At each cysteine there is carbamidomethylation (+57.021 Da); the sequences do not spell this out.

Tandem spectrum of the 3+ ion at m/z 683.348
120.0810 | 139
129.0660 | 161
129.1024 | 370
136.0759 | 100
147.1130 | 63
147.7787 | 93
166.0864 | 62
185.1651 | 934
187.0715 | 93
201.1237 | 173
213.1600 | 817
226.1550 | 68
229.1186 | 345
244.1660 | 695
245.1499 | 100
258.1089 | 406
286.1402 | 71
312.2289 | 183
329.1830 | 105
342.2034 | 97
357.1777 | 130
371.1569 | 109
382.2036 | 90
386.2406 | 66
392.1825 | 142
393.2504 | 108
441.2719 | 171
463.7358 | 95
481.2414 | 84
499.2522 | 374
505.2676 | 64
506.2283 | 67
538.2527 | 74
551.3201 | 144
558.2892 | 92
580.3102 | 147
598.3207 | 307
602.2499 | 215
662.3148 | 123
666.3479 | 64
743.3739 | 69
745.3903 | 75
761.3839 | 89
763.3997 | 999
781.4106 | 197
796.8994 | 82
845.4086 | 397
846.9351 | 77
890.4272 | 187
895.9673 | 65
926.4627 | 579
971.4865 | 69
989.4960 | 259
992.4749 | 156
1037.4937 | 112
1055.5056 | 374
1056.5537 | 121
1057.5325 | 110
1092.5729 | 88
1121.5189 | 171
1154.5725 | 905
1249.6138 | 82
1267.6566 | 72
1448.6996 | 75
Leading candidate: AGEVVETLKEFPELM(ox)DPK (prob. 99%)
Formula: C91H146N20O31S | Residues the ladder does not order: A1-G2, E6-L8, P12-L14, M15-D16
Interpreted peaks:
F immonium	120.08
b2	129.07
y1-H2O	129.10
y1	147.11
y2-H2O	226.16
y2	244.17
b3	258.11
int. GEV	286.14
a4	329.18
b4	357.18
y4	506.23
int. PELM(ox)D	602.25
b14-NH3^2	763.40
b8-H2O	781.41
y13^2	796.90
y7	845.41
y15^2	895.97
y8	992.47
b10	1056.55
y9-CH4SO	1057.53
y9	1121.52
y10	1249.61

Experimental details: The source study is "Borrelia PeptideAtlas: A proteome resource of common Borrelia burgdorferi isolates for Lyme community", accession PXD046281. Sampled organism(s): Borreliella burgdorferi. The sample: run type: fraction series; strain: B31-5A4; extract: total proteome, high pH reversed-phase fractionation; fraction: fraction 1.